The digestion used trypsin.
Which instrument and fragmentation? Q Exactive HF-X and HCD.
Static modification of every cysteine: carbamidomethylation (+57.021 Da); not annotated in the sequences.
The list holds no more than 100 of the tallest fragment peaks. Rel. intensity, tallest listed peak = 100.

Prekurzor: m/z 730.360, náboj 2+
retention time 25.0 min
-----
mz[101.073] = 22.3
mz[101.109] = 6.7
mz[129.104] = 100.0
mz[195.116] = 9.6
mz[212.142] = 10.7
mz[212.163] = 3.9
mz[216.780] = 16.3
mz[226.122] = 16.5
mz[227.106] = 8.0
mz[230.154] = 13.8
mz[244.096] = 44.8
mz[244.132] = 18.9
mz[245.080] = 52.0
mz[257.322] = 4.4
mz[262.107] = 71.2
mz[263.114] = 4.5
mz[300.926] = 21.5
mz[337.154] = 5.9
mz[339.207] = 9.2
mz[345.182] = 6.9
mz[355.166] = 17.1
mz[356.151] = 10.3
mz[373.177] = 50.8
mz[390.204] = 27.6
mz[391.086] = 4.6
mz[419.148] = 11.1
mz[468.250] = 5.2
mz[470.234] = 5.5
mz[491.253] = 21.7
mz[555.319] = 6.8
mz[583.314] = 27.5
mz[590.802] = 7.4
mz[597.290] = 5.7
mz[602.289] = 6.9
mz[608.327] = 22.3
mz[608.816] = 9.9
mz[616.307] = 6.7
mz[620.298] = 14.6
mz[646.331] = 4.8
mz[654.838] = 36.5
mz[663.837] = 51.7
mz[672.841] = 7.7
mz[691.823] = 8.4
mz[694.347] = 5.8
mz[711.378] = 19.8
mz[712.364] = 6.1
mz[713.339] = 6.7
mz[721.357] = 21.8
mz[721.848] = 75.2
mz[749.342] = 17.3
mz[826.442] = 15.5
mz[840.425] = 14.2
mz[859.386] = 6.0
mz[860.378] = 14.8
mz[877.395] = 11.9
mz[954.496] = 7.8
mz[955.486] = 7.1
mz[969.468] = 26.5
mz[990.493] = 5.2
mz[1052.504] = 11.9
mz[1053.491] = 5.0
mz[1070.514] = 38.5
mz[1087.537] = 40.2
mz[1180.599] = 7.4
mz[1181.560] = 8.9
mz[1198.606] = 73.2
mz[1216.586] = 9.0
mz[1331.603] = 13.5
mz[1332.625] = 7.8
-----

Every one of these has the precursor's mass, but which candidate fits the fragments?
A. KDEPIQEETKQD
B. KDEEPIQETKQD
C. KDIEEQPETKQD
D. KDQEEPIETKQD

A, sequence KDEPIQEETKQD. The b and y ion matches total 19 for A, 15 for B, 12 for C and 12 for D.

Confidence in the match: 99%
Fragment ions:
mz,ion
262.107,y2
390.204,y3
491.253,y4
620.298,y5
749.342,y6
877.395,y7
990.493,y8
1087.537,y9
1216.586,y10
1331.603,y11
244.132,b2
373.177,b3
470.234,b4
583.314,b5
711.378,b6
840.425,b7
969.468,b8
1070.514,b9
1198.606,b10
663.837,b11^2
244.096,y2-18
245.080,y2-17
602.289,y5-18
859.386,y7-18
860.378,y7-17
226.122,b2-18
227.106,b2-17
355.166,b3-18
356.151,b3-17
694.347,b6-17
1052.504,b9-18
1053.491,b9-17
1180.599,b10-18
590.802,b10-18^2
654.838,b11-18^2
101.109,a1
345.182,a3
555.319,a5
721.357,precursor-18^2
721.848,precursor-17^2
212.142,TK-18 internal
230.154,TK internal
339.207,PIQ internal
468.250,EPIQ internal
101.073,immonium Q